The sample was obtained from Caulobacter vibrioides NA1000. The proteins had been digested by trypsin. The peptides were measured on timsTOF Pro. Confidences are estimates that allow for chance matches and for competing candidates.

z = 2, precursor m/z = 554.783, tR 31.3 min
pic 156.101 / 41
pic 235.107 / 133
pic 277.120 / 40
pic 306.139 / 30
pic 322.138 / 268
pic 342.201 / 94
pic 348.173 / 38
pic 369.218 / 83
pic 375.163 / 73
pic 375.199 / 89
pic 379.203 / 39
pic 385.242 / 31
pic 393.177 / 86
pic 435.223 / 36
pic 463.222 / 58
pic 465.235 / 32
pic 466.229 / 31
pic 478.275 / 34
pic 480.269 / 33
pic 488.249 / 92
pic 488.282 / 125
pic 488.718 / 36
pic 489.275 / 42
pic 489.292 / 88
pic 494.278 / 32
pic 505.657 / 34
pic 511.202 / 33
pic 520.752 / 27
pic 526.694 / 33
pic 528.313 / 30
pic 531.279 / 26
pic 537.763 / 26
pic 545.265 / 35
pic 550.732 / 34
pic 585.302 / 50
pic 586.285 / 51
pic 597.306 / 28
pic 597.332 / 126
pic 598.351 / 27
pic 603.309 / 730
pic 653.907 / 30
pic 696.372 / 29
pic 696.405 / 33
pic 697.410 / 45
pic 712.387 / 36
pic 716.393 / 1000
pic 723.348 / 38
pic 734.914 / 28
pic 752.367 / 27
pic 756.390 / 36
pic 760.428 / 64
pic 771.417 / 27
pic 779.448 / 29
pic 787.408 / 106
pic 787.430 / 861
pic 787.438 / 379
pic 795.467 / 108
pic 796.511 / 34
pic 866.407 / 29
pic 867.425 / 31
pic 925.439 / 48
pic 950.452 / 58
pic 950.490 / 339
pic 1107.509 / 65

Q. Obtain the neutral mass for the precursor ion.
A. 1107.551 Da = 2 × (m/z − 1.00728).

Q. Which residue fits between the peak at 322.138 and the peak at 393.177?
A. The match is alanine (A): gap 71.039, residue mass 71.037.

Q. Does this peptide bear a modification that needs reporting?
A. No modification to report.

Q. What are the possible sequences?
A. SAYALDLAER
Match confidence: confident

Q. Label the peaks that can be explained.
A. 375.20 y3, 488.28 y4, 603.31 y5, 716.39 y6, 787.43 y7, 950.49 y8, 322.14 b3, 393.18 b4, 585.30 y5-H2O, 586.29 y5-NH3, 375.16 b4-H2O, 488.25 b5-H2O, 235.11 int. AY, 342.20 int. LDL

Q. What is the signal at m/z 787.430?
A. You are looking at y7 at m/z 787.430, which corresponds to the last 7 residues (ALDLAER), charge 1+.

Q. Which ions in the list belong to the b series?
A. b3 and b4.

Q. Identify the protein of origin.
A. tRNA dimethylallyltransferase (miaA, B8GXU1), residues 23 to 32.

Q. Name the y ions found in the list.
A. y3, y4, y5, y6, y7 and y8.